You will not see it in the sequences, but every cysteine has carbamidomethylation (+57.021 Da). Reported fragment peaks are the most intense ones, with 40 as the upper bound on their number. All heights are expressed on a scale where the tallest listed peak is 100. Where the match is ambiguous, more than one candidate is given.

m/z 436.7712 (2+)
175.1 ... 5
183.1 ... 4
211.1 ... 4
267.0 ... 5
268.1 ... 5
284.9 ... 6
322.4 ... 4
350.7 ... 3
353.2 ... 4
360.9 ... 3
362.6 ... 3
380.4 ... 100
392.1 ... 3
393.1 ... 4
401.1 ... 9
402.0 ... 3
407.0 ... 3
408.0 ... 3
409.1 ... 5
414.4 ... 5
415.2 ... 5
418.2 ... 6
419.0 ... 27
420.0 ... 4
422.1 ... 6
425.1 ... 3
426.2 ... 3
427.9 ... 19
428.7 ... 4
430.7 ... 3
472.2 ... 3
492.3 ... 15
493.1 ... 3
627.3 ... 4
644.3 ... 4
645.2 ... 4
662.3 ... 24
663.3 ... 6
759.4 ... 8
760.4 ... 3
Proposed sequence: LPGLGLFR, 0.99
Mods: none
Elemental formula: C42H69N11O9
Calculated monoisotopic mass: 871.5280 Da
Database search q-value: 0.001
Residues whose order the peaks leave open: G5-F7
Fragment assignments:
* 175.1 = y1
* 183.1 = a2
* 211.1 = b2
* 268.1 = b3
* 353.2 = a4
* 380.4 = y7 2+
* 427.9 = precursor-H2O 2+
* 492.3 = y4
* 493.1 = y4 isotope
* 662.3 = y6
* 663.3 = y6 isotope
* 759.4 = y7
* 760.4 = y7 isotope

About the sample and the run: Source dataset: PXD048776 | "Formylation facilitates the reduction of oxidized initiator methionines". Biological source: Escherichia coli. Recorded for this sample: method: C18 nanoLC, Orbitrap Fusion Lumos, positive mode, DDA CID. The digesting enzyme was trypsin. Acquired with CID fragmentation. The fragment scans are low resolution (about ±0.5 m/z).